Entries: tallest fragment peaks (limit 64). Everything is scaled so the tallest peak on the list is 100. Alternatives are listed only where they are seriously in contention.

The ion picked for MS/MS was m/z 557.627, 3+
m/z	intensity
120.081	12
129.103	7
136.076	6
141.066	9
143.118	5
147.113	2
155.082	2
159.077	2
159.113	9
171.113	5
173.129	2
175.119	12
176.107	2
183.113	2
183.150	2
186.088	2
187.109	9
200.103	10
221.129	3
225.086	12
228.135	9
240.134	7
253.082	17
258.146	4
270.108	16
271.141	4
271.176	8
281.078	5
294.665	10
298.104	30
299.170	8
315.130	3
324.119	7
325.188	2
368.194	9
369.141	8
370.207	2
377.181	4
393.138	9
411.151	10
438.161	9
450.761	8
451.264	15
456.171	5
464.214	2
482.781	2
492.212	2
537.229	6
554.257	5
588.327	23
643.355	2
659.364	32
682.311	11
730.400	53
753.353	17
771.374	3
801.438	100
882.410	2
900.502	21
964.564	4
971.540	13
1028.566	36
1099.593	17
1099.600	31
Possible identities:
#1 [Carbamidomethyl]-QEASVAGAVAAAHYIR (confidence 0.80)
#2 QE[Carbamidomethyl]ASVAGAVAAAHYIR (confidence 0.05)
The fragments leave the site open.
Protein's organism: Verticillium dahliae
Labelled peaks under the best match: 801.438 = y7 | 730.400 = y6 | 1028.566 = y10 | 659.364 = y5 | 1099.600 = y11 | 298.104 = b2-NH3 | 588.327 = y4 | 900.502 = y8 | 753.353 = b8-H2O | 451.264 = y3 | 971.540 = y9 | 175.119 = y1 | 682.311 = b7-H2O | 200.103 = AGA internal | 294.665 = y4 2+ | 141.066 = AS-H2O internal | 159.113 = SV-CO internal | 187.109 = SV internal | 228.135 = VAG internal | 271.176 = y2-NH3 | 299.170 = VAGA internal | 450.761 = y8 2+ | 369.141 = b3-NH3 | 240.134 = ASV-H2O internal | 136.076 = imm Y | 554.257 = b5-H2O | 171.113 = VA internal | 143.118 = VA-CO internal | 456.171 = b4-NH3 | 258.146 = ASV internal | 315.130 = b2 | 643.355 = y13 2+ | 186.088 = b1 | 159.077 = AS internal

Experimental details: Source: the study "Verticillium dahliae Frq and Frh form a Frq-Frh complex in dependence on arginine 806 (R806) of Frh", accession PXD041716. Organism: Verticillium dahliae JR2. Conditions of this sample: strain: JR2; material: mycelium; medium: simulated xylem medium; time: 2 days; extract: GFP pull-down eluate. Protease: trypsin. Instrument for these spectra: Q Exactive HF. Note that fragments of known charge are reported as if singly charged.